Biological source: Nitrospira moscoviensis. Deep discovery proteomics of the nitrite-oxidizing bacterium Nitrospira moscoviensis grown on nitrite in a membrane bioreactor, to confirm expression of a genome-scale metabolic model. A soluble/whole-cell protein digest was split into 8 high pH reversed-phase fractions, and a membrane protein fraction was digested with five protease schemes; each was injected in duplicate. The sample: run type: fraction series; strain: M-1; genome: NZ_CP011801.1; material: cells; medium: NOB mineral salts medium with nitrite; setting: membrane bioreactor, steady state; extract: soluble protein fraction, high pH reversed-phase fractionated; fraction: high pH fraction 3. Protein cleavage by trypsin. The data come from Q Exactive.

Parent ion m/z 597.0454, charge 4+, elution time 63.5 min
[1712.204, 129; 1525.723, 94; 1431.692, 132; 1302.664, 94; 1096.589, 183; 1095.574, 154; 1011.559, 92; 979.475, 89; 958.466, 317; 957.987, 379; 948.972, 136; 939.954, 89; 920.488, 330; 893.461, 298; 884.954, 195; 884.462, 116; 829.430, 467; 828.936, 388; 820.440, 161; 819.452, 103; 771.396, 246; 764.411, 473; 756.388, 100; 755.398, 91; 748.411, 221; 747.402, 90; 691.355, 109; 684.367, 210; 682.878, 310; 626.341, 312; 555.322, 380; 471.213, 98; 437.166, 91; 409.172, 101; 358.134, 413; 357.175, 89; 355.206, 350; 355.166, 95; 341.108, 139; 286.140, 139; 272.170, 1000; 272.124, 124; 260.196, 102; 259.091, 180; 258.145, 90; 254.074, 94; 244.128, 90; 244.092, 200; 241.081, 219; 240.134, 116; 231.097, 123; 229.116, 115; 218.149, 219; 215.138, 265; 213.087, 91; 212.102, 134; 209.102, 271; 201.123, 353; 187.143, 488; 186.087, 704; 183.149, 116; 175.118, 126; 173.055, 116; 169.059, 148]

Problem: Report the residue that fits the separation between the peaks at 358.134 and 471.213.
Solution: Taking the difference yields 113.079, in agreement with leucine or isoleucine (L/I), residue mass 113.084.

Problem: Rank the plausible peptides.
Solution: NAGDIEEEYLRPNLSESLHAK
Match confidence: 0.99

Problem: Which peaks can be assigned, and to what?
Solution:
169.059 → b2-NH3
173.055 → int(GD)
186.087 → b2
201.123 → y2-NH3
209.102 → int(HA)
212.102 → int(PN)
218.149 → y2
229.116 → int(DI)
231.097 → int(EE-CO)
241.081 → int(EE-H2O)
244.092 → int(AGD)
259.091 → int(EE)
286.140 → int(GDI)
341.108 → b4-NH3
355.206 → y3
357.175 → int(AGDI)
358.134 → b4
471.213 → b5
555.322 → y5
626.341 → y11^2
682.878 → y12^2
684.367 → y6
764.411 → y13^2
771.396 → y7
828.936 → y14^2
893.461 → y15^2
948.972 → y16-H2O^2
1095.574 → y10

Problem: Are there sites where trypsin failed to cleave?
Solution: No missed cleavages.

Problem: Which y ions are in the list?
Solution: y2, y3, y5, y6, y7, y10, y11, y12, y13, y14 and y15.